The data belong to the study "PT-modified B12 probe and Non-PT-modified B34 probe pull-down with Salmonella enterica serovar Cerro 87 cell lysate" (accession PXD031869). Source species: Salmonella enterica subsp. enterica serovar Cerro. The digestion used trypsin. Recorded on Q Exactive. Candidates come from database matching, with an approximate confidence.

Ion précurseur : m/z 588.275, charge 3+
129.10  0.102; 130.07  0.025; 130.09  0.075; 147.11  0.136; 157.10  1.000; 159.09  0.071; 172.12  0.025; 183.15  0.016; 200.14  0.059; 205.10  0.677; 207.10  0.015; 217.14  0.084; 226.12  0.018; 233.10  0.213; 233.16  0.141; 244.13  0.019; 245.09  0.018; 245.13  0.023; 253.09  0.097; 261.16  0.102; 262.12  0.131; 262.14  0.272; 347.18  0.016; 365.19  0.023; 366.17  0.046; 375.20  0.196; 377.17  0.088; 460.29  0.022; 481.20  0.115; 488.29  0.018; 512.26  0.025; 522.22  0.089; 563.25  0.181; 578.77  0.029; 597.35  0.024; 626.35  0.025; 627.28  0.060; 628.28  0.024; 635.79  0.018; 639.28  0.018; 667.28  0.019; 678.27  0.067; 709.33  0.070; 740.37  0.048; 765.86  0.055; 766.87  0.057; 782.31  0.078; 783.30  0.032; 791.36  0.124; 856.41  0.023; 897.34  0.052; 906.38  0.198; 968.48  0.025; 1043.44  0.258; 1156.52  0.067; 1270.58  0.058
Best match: TMLFNIHDLDWDDK
How sure: near certain, 99%
Chemical formula: C79H115N19O25S; Calculated mass: 1761.8032 Da; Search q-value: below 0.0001
Annotated peaks:
129.10  y1-H2O+
130.09  y1-NH3+
147.11  y1+
159.09  Imm-W
205.10  a2+
217.14  int. ML-CO
233.10  b2+
233.16  int. LF-CO
244.13  y2-H2O+
245.13  int. ML
253.09  int. HD
261.16  int. LF
262.14  y2+
365.19  int. NIH
366.17  int. IHD
375.20  int. LFN
377.17  y3+
481.20  int. HDLD
488.29  int. LFNI
512.26  int. FNIH
522.22  y8++
563.25  y4+
578.77  y9++
635.79  y10++
678.27  y5+
709.33  y11++
765.86  y12++
791.36  y6+
906.38  y7+
1043.44  y8+
1156.52  y9+
1270.58  y10+